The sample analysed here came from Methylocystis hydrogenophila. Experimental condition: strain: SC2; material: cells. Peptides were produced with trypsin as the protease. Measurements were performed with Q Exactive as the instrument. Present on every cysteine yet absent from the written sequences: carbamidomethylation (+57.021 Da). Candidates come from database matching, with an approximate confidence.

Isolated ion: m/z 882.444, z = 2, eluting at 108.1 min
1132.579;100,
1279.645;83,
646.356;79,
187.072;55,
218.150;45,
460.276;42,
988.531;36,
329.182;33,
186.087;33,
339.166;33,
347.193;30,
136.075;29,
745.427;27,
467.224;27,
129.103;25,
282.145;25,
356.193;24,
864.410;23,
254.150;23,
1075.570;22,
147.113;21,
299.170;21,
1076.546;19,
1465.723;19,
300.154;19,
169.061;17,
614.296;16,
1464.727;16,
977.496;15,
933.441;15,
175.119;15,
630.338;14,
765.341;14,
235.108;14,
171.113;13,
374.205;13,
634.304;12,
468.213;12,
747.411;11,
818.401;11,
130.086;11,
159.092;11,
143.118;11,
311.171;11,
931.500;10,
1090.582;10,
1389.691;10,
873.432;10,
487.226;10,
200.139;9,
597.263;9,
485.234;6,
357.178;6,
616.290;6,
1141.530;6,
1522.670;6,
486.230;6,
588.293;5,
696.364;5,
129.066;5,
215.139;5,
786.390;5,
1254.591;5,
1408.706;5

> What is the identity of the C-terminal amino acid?
Lysine (K)

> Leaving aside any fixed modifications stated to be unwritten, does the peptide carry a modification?
None to report.

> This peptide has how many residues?
Residues: 16.

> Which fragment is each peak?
[(129.103, "y1-H2O"), (130.086, "y1-NH3"), (143.118, "internal GL-CO"), (147.113, "y1"), (159.092, "W immonium"), (169.061, "b2-H2O"), (171.113, "internal GL"), (186.087, "internal GQ"), (187.072, "b2"), (200.139, "y2-H2O"), (218.150, "y2"), (282.145, "b3-H2O"), (299.170, "internal LGQ"), (300.154, "b3"), (329.182, "y3-H2O"), (339.166, "b4-H2O"), (347.193, "y3"), (356.193, "internal GLGQ"), (357.178, "b4"), (460.276, "y4"), (467.224, "b5-H2O"), (468.213, "b5-NH3"), (485.234, "b5"), (614.296, "b6-H2O"), (646.356, "y5"), (745.427, "y6"), (873.432, "parent-H2O^2"), (931.500, "y7"), (988.531, "y8"), (1132.579, "y10"), (1279.645, "y11"), (1389.691, "y12-H2O"), (1464.727, "y13"), (1465.723, "y13 isotope")]

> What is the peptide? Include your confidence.
EGLGQFGSGWVWLEAK 0.99

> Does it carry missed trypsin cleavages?
None were missed.